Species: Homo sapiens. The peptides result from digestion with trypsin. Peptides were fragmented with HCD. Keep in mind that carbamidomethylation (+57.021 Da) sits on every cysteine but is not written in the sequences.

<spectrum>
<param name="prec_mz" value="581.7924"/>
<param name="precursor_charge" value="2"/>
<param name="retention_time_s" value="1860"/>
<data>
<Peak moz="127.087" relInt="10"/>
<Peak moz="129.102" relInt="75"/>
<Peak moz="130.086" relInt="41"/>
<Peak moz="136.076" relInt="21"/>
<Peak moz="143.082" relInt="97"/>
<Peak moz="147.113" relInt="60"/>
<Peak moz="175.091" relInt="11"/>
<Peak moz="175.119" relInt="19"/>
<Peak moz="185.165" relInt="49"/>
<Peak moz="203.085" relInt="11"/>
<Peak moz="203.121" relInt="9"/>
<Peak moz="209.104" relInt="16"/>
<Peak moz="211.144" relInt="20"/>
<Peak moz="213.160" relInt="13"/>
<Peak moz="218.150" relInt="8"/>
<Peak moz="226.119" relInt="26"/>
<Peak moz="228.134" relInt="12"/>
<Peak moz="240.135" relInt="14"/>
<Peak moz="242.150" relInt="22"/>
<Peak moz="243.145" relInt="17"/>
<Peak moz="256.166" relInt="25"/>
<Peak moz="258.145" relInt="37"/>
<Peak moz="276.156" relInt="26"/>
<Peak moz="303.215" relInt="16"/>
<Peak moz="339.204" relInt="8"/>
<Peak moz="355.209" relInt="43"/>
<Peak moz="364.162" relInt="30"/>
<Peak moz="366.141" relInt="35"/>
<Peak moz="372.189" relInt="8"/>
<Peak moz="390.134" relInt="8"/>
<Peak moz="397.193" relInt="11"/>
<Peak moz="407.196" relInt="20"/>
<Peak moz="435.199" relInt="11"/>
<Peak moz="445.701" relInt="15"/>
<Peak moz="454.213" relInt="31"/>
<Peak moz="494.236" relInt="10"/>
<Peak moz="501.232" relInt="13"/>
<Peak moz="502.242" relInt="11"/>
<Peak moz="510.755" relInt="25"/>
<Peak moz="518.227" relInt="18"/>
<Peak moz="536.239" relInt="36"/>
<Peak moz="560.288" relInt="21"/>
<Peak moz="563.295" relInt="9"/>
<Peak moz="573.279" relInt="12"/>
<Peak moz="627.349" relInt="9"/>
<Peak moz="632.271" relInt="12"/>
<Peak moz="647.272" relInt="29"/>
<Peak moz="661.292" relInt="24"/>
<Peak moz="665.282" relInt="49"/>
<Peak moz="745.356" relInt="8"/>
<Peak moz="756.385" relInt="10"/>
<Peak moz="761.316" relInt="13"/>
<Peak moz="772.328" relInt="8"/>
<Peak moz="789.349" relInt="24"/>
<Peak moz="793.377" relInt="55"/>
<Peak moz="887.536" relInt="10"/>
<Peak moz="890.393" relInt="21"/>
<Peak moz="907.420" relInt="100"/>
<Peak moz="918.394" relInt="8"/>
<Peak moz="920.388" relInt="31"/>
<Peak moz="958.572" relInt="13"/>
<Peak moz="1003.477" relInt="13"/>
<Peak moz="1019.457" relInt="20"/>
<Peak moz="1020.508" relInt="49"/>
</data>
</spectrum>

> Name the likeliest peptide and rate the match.
[Carbamyl]-VLNKEEMEK (99%)

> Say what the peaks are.
907.420 y7; 143.082 b1; 129.102 y1-H2O; 147.113 y1; 793.377 y6; 665.282 y5; 1020.508 y8; 130.086 y1-NH3; 258.145 y2-H2O; 536.239 y4; 454.213 y7^2; 647.272 y5-H2O; 276.156 y2; 256.166 b2; 510.755 y8^2; 890.393 y7-NH3; 407.196 y3; 518.227 y4-H2O; 243.145 internal-NK; 445.701 y7-NH3^2; 1003.477 y8-NH3; 501.232 internal-NKEE; 228.134 internal-LN; 573.279 p-NH3^2; 502.242 y8-NH3^2; 397.193 y6^2; 756.385 b6; 627.349 b5; 390.134 internal-EEM; 372.189 internal-NKE

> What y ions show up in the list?
y1, y2, y3, y4, y5, y6, y7 and y8.

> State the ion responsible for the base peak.
The peak at m/z 907.420 is the ion y7, which here means the last 7 residues (NKEEMEK), charge 1+.